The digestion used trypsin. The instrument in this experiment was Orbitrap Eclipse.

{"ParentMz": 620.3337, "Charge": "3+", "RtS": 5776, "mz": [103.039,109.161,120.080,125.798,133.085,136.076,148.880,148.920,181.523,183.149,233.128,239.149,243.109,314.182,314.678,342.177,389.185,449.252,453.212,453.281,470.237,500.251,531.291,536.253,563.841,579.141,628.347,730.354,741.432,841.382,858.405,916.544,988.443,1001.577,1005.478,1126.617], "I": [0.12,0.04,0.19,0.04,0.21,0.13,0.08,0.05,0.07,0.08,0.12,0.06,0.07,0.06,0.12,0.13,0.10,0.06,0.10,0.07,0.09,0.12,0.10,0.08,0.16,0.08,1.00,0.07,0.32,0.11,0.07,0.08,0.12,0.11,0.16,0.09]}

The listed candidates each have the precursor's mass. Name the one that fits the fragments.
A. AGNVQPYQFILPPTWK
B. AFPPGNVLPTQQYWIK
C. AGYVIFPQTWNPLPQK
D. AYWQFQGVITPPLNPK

Option: A; peptide: AGNVQPYQFILPPTWK. Matched b and y ions by option: 11 for A, 1 for B, 0 for C and 0 for D.

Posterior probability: 0.99
Labelled peaks: 531.29 y4, 628.35 y5, 314.68 y5++, 741.43 y6, 1001.58 y8, 243.11 b3, 342.18 b4, 470.24 b5, 730.35 b7, 858.41 b8, 1005.48 b9, 453.21 b5-NH3, 841.38 b8-NH3, 988.44 b9-NH3, 314.18 a4, 389.19 internal QPY, 536.25 internal PYQF, 120.08 immonium F, 136.08 immonium Y